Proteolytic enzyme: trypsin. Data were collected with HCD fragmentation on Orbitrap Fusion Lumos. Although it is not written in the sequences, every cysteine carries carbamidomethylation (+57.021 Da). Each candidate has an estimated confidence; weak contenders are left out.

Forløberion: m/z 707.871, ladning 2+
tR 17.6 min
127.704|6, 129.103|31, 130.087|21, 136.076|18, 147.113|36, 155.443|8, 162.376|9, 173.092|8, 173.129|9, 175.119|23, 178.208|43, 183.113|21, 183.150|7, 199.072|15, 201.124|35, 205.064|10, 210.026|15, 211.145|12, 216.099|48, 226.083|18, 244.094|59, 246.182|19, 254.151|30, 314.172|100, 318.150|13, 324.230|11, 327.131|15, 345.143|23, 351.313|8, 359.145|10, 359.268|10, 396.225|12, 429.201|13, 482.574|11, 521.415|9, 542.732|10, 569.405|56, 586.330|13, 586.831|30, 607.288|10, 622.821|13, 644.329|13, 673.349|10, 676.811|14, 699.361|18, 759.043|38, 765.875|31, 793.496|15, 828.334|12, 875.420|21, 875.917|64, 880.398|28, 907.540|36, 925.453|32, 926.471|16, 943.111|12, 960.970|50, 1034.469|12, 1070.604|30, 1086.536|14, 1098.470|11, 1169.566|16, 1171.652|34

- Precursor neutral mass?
  1413.727 Da, the result of (m/z minus 1.00728) times 2.

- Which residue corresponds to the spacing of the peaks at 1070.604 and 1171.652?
  Subtraction gives 101.048, which matches the residue mass of threonine (T) (101.048).

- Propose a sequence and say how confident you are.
  NETYNSHPLLVK (almost certain, 99%)

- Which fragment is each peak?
  y1-H2O 129.103, y1-NH3 130.087, Imm-Y 136.076, y1 147.113, a2 216.099, b2-H2O 226.083, b2 244.094, y2 246.182, internal PLL 324.230, b3-H2O 327.131, b3 345.143, y3 359.268, y5 569.405, y10(2+) 586.330, parent-NH3(2+) 699.361, y7 793.496, b7-H2O 828.334, y8 907.540, y9 1070.604, b10 1169.566, y10 1171.652

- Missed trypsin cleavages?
  No site was missed.

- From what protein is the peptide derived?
  THO complex subunit 2 (THOC2, Q8NI27), residues 529 to 540.